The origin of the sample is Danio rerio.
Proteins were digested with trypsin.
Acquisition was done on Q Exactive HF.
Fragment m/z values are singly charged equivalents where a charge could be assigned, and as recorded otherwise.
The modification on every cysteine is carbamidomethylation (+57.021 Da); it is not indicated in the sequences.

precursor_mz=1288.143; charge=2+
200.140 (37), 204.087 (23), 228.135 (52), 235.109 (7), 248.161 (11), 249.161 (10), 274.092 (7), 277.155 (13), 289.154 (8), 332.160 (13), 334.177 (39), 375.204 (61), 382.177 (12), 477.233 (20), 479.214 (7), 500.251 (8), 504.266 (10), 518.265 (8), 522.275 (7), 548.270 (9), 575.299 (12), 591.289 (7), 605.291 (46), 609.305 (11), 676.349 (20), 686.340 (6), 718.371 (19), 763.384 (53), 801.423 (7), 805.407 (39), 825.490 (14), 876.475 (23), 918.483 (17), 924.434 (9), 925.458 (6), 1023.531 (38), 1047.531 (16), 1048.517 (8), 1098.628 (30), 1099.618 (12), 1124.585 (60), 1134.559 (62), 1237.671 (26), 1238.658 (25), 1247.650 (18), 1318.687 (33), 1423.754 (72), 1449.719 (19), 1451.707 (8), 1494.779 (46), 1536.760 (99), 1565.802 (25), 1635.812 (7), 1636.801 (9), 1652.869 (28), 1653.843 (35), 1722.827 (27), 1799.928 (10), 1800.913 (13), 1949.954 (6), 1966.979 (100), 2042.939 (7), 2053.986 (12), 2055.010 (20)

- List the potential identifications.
  NIFFSPFSVSMALSELSLGAGGDTK [firm, 99%]

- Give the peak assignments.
  y20 at 1966.979 | y16 at 1536.760 | y12 at 1134.559 | b3 at 375.204 | b2 at 228.135 | y7 at 605.291 | int FSV at 334.177 | y9 at 805.407 | a2 at 200.140 | y14 at 1318.687 | y5 at 477.233 | y15 at 1449.719 | y8 at 718.371 | y13 at 1247.650 | y10 at 918.483 | y11 at 1047.531 | int FSP at 332.160 | y21 at 2053.986 | int FFS at 382.177 | b5 at 609.305 | y2 at 248.161 | b4-H2O at 504.266 | y6 at 548.270 | int PFSVS at 518.265 | int FS at 235.109 | y17 at 1635.812 | b5-H2O at 591.289 | b4 at 522.275 | y20-NH3 at 1949.954